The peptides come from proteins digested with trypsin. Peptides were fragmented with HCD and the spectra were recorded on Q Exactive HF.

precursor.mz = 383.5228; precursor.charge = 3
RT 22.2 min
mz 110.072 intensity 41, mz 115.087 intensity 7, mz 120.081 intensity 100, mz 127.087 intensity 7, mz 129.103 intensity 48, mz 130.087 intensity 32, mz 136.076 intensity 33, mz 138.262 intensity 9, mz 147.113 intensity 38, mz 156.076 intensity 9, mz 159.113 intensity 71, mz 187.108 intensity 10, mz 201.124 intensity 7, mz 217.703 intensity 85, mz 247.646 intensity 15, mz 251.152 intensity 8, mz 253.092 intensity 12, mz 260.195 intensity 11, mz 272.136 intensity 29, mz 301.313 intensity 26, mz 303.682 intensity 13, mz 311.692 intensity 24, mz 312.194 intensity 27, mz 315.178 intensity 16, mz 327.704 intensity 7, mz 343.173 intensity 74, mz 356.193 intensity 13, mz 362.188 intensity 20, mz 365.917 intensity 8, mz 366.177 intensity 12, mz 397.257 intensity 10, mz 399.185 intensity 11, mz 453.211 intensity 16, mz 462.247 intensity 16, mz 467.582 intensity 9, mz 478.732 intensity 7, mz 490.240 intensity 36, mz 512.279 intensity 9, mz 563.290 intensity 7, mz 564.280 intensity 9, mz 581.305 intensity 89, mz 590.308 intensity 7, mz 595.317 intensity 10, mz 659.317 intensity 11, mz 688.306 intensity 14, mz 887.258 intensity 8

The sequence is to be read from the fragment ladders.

Charge 3+ and m/z 383.5228 put the neutral mass of the precursor at 1147.547 Da.

In the y series, reading runs from the C-terminus and begins at water plus a proton (19.018):
y1 147.113: +128.095 = K
y2 260.195: +113.082 = L/I
y3 397.257: +137.062 = H
y4 512.279: +115.022 = D
y5 659.317: +147.038 = M(+15.99)
Spacing between the final y ion and MH+: 489.24 = unidentified residues

b series, reading in from the N-terminus, initial value a proton (1.007):
b2 272.136: +271.129 = maybe D + R; order not shown
b3 343.173: +71.037 = A
b4 490.240: +147.067 = F

These steps get as far as [271.129]AFM(ox)DHLK, leaving the gaps open. L is written for L/I.

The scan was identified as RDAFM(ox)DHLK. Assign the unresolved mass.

271.129 = RD (calculated 271.128)
Total: 1147.544 Da calculated, 1147.547 Da from the precursor.

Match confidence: 0.99
Ion assignments: 120.081 imm F, 343.173 b3+, 129.103 y1-H2O+, 110.072 imm H, 147.113 y1+, 490.240 b4+, 130.087 y1-NH3+, 272.136 b2+, 362.188 precursor-CH4SO+++, 315.178 a3+, 462.247 a4+, 688.306 b6-CH4SO+, 366.177 internal-DHL, 659.317 y5+, 260.195 y2+, 595.317 y5-CH4SO+, 397.257 y3+, 512.279 y4+